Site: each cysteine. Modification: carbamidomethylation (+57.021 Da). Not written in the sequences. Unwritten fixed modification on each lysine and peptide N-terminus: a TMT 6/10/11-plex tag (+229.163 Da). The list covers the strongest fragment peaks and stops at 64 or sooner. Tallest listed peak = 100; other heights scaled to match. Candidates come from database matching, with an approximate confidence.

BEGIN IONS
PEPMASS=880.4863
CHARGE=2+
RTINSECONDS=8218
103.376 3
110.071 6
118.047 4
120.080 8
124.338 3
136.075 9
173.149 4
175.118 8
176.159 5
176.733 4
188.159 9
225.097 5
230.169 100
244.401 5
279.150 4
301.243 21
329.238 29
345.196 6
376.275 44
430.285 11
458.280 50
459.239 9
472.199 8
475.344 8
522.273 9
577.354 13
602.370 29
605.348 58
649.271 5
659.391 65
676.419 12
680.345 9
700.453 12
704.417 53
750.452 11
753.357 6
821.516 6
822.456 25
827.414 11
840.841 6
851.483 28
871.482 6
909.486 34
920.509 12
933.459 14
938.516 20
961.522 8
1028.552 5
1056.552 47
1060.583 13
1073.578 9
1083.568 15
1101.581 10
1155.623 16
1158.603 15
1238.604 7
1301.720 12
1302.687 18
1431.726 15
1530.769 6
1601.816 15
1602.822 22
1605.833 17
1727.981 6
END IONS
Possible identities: {"VEFVFSYGPEK": "99%"}
Theoretical neutral mass: 1758.9598 Da | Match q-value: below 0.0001 | Neutral mass: 1758.958 Da | Residues whose order the peaks leave open: P9-E10
Peak labels:
120.080	Imm-F
136.075	Imm-Y
230.169	whole tag
301.243	a(1)
329.238	b(1)
376.275	y(1)
430.285	a(2)
458.280	b(2)
577.354	a(3)
602.370	y(3)
605.348	b(3)
659.391	y(4)
676.419	a(4)
704.417	b(4)
822.456	y(5)
851.483	b(5)
871.482	parent-H2O 2+
909.486	y(6)
920.509	b(6)-H2O
938.516	b(6)
1056.552	y(7)
1073.578	a(7)
1083.568	b(7)-H2O
1101.581	b(7)
1155.623	y(8)
1158.603	b(8)
1302.687	y(9)
1431.726	y(10)

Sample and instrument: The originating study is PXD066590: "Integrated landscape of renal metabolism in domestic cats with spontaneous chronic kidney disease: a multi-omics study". Biological source: Felis catus. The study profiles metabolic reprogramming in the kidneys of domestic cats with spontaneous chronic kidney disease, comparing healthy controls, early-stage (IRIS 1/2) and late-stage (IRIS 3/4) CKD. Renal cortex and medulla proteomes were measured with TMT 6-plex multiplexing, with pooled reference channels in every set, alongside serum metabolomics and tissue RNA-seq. Sample conditions: material: kidney cortex. Proteins were subjected to digestion with trypsin. Which instrument? Orbitrap Fusion Lumos.